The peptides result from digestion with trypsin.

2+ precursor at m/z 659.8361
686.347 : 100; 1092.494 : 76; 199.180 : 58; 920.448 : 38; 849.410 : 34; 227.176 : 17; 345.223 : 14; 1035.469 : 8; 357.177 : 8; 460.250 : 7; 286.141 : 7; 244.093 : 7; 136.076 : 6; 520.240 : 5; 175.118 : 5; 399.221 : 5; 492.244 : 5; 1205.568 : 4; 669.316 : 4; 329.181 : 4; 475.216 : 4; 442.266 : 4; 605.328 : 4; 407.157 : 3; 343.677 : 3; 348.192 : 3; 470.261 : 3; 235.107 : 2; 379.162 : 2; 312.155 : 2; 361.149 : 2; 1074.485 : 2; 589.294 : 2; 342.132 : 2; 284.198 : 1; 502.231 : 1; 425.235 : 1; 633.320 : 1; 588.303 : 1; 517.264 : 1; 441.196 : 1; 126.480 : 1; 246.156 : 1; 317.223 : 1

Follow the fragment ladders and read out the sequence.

The 2+ precursor ion, m/z 659.8361, has neutral mass 1317.658 Da.

y ions read from the C-terminal end; the starting point is water plus a proton (19.018):
y1 175.118: +156.100 = R
y2 246.156: +71.038 = A
y3 345.223: +99.067 = V
y4 460.250: +115.027 = D
y5 589.294: +129.044 = E
y6 686.347: +97.053 = P
y7 849.410: +163.063 = Y
y8 920.448: +71.038 = A
y9 1035.469: +115.021 = D
y10 1092.494: +57.025 = G
y11 1205.568: +113.074 = L/I
Delta (MH+ - last y): 113.10 = L/I

Series: b; read from: N-terminus; start: a proton (1.007):
b2 227.176: +226.169 = perhaps L/I + L/I
b3 284.198: +57.022 = G
b4 399.221: +115.023 = D
b5 470.261: +71.040 = A
b6 633.320: +163.059 = Y

The peptide comes out as LLGDAYPEDVAR, calculated mass 1317.656 Da. The mass differences alone cannot distinguish L from I.

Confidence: firm
Marked peaks:
imm(Y): 136.076
y1: 175.118
a2: 199.180
b2: 227.176
int(AY): 235.107
int(GDA): 244.093
y2: 246.156
b3: 284.198
int(LGD): 286.141
int(PED): 342.132
y6++: 343.677
y3: 345.223
int(LGDA): 357.177
b4: 399.221
int(GDAY): 407.157
int(PEDV): 441.196
a5: 442.266
y4: 460.250
b5: 470.261
y5: 589.294
a6: 605.328
b6: 633.320
y6-NH3: 669.316
y6: 686.347
y7: 849.410
y8: 920.448
y9: 1035.469
y10-H2O: 1074.485
y10: 1092.494
y11: 1205.568